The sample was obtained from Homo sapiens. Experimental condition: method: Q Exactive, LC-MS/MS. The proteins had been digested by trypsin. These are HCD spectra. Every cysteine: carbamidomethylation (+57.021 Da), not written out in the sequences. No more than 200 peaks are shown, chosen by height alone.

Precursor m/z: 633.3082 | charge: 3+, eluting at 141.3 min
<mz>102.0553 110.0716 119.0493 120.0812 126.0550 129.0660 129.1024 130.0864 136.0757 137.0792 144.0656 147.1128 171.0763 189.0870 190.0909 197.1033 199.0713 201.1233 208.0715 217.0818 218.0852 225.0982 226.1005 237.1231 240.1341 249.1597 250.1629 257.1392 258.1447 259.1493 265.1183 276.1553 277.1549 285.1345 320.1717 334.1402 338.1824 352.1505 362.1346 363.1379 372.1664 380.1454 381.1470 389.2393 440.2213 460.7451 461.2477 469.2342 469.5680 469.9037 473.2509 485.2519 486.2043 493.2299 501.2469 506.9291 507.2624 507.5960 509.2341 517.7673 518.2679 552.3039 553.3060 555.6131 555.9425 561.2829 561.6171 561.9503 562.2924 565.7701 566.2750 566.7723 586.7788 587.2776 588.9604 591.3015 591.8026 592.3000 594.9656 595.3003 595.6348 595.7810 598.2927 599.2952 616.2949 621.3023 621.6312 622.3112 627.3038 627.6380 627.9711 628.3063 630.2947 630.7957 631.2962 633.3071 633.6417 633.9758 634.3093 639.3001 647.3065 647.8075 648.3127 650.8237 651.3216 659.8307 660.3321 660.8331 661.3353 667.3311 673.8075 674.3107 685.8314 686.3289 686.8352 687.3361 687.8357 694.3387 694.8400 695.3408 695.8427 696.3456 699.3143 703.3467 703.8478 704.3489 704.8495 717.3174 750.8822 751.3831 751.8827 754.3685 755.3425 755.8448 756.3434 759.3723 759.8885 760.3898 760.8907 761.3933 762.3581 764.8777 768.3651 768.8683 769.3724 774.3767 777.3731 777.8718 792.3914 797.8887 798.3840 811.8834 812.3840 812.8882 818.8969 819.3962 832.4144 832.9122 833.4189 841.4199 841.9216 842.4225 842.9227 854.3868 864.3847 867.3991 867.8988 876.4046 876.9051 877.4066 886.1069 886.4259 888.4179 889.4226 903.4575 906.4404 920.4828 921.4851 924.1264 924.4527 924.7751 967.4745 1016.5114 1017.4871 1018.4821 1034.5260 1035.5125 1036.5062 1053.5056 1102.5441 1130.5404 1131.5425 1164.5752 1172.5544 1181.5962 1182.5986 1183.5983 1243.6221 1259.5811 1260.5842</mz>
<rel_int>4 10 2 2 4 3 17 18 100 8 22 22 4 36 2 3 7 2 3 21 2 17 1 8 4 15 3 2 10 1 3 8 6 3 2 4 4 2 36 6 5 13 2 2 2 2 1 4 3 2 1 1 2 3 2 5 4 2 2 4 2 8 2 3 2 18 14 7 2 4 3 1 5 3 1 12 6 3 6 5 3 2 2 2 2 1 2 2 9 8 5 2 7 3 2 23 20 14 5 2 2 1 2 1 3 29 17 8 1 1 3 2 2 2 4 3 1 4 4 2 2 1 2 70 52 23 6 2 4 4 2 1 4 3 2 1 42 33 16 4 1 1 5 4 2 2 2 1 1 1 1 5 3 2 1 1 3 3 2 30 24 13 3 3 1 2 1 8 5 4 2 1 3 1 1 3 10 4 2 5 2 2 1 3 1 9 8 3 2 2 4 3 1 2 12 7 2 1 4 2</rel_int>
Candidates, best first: {"DTYLSHFNPRDYLEK": "99%"}
Elemental formula: C86H124N22O27
Theoretical neutral mass: 1896.9006 Da
Protein: Nicotinamide N-methyltransferase (NNMT, P40261)
Position in protein: 9-23
Protein's organism: Homo sapiens
Measured neutral mass: 1896.903 Da
Residues whose order the peaks leave open: P9-R10
Peak identities:
m/z 147.1128: y1
m/z 276.1553: y2
m/z 389.2393: y3
m/z 552.3039: y4
m/z 667.3311: y5
m/z 920.4828: y7
m/z 460.7451: y7++
m/z 1034.5260: y8
m/z 517.7673: y8++
m/z 1181.5962: y9
m/z 591.3015: y9++
m/z 659.8307: y10++
m/z 703.3467: y11++
m/z 759.8885: y12++
m/z 506.9291: y12+++
m/z 841.4199: y13++
m/z 561.2829: y13+++
m/z 594.9656: y14+++
m/z 217.0818: b2
m/z 380.1454: b3
m/z 493.2299: b4
m/z 717.3174: b6
m/z 864.3847: b7
m/z 616.2949: b10++
m/z 673.8075: b11++
m/z 755.3425: b12++
m/z 811.8834: b13++
m/z 876.4046: b14++
m/z 129.1024: y1-H2O
m/z 130.0864: y1-NH3
m/z 258.1447: y2-H2O
m/z 903.4575: y7-NH3
m/z 1016.5114: y8-H2O
m/z 1164.5752: y9-NH3
m/z 650.8237: y10-H2O++
m/z 651.3216: y10-NH3++
m/z 694.3387: y11-H2O++
m/z 694.8400: y11-NH3++
m/z 750.8822: y12-H2O++
m/z 832.4144: y13-H2O++
m/z 832.9122: y13-NH3++
m/z 199.0713: b2-H2O
m/z 362.1346: b3-H2O
m/z 699.3143: b6-H2O
m/z 867.3991: b14-H2O++
m/z 189.0870: a2
m/z 352.1505: a3
m/z 627.3038: p-H2O+++
m/z 633.3071: p+++
m/z 197.1033: int(SH-CO)
m/z 201.1233: int(LS)
m/z 225.0982: int(SH)
m/z 237.1231: int(TY-CO)
m/z 249.1597: int(YL-CO)
m/z 257.1392: int(HF-CO)
m/z 265.1183: int(TY)
m/z 277.1549: int(YL)
m/z 285.1345: int(HF)
m/z 320.1717: int(LSH-H2O)
m/z 338.1824: int(LSH)
m/z 372.1664: int(SHF)
m/z 485.2519: int(LSHF)
m/z 501.2469: int(YLSH)
m/z 774.3767: int(PRDYLE)
m/z 102.0553: imm E
m/z 110.0716: imm H
m/z 120.0812: imm F
m/z 136.0757: imm Y
m/z 137.0792: imm Y iso1
m/z 190.0909: a2 iso1
m/z 218.0852: b2 iso1
m/z 226.1005: int(SH) iso1
m/z 250.1629: int(YL-CO) iso1
m/z 259.1493: y2-H2O iso1
m/z 363.1379: b3-H2O iso1
m/z 381.1470: b3 iso1
m/z 461.2477: y7++ iso1
m/z 507.2624: y12+++ iso1
m/z 507.5960: y12+++ iso2
m/z 518.2679: y8++ iso1
m/z 553.3060: y4 iso1
m/z 561.6171: y13+++ iso1
m/z 561.9503: y13+++ iso2
m/z 591.8026: y9++ iso1
m/z 592.3000: y9++ iso2
m/z 595.3003: y14+++ iso1
m/z 595.6348: y14+++ iso2
m/z 627.6380: p-H2O+++ iso1
m/z 627.9711: p-H2O+++ iso2
m/z 628.3063: p-H2O+++ iso3
m/z 633.6417: p+++ iso1
m/z 633.9758: p+++ iso2
m/z 634.3093: p+++ iso3
m/z 660.3321: y10++ iso1
m/z 660.8331: y10++ iso2
m/z 661.3353: y10++ iso3
m/z 674.3107: b11++ iso1
m/z 695.3408: y11-NH3++ iso1
m/z 695.8427: y11-NH3++ iso2
m/z 696.3456: y11-NH3++ iso3
m/z 703.8478: y11++ iso1
m/z 704.3489: y11++ iso2
m/z 704.8495: y11++ iso3
m/z 751.3831: y12-H2O++ iso1
m/z 751.8827: y12-H2O++ iso2
m/z 755.8448: b12++ iso1
m/z 756.3434: b12++ iso2
m/z 760.3898: y12++ iso1
m/z 760.8907: y12++ iso2
m/z 761.3933: y12++ iso3
m/z 812.3840: b13++ iso1
m/z 812.8882: b13++ iso2
m/z 833.4189: y13-NH3++ iso1
m/z 841.9216: y13++ iso1
m/z 842.4225: y13++ iso2
m/z 842.9227: y13++ iso3
m/z 867.8988: b14-H2O++ iso1
m/z 876.9051: b14++ iso1
m/z 877.4066: b14++ iso2
m/z 921.4851: y7 iso1
m/z 1182.5986: y9 iso1
m/z 1183.5983: y9 iso2